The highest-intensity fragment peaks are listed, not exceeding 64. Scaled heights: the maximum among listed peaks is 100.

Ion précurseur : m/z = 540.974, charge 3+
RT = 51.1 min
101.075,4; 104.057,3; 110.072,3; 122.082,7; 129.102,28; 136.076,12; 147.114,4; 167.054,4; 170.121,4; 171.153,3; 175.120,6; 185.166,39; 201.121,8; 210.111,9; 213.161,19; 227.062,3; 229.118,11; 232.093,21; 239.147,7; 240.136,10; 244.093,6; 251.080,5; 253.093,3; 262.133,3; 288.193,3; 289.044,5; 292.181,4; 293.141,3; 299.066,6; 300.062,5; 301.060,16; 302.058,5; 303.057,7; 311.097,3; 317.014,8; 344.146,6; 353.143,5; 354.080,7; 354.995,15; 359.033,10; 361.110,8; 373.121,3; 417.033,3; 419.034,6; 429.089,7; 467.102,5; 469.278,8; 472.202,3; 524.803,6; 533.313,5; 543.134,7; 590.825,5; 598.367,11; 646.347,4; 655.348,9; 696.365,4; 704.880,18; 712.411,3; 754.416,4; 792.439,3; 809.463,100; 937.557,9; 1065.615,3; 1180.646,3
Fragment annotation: [(175.120, "y1"), (185.166, "a2"), (213.161, "b2"), (229.118, "internal-VE"), (244.093, "internal-DQ"), (344.146, "internal-VED"), (469.278, "y8^2"), (472.202, "internal-VEDQ"), (524.803, "y9-17^2"), (533.313, "y9^2"), (590.825, "y10^2"), (598.367, "y5"), (646.347, "y11-18^2"), (655.348, "y11^2"), (696.365, "y12-17^2"), (704.880, "y12^2"), (712.411, "y6"), (754.416, "y13^2"), (792.439, "y7-17"), (809.463, "y7"), (937.557, "y8"), (1065.615, "y9"), (1180.646, "y10")]
Suggested sequence: IVVEDQKPNPNVIR
Probability correct: 0.99
Lower-ranked matches: n/a
Formula: C71H121N21O22; Matched intensity: 50%; Backbone bonds with an ion: 10 of 13; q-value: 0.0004; Protein match: DNA/RNA-binding protein Alba-like domain-containing protein (GSPATT00033275001, A0BY05); Position in protein: 10-23; Protein's organism: Paramecium tetraurelia; Neutral mass: 1619.900 Da; Residues the ladder does not order: P10-I13

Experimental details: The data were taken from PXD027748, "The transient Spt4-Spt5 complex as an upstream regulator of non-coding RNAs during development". Taxonomy: Paramecium tetraurelia. Anti-FLAG M2 agarose immunoprecipitation from whole-cell lysates, glycine or 3xFLAG peptide elution; TCEP reduction, MMTS blocking, trypsin digestion; nanoACQUITY RP-18 nano-LC, 160 min ACN gradient, Q Exactive data-dependent MS/MS. Experimental condition: material: whole-cell extract; time: beginning of sexual cycle (meiosis); medium: WGP medium, then starved; extract: anti-FLAG immunoprecipitate. Protease: trypsin. The measurements were made on Q Exactive.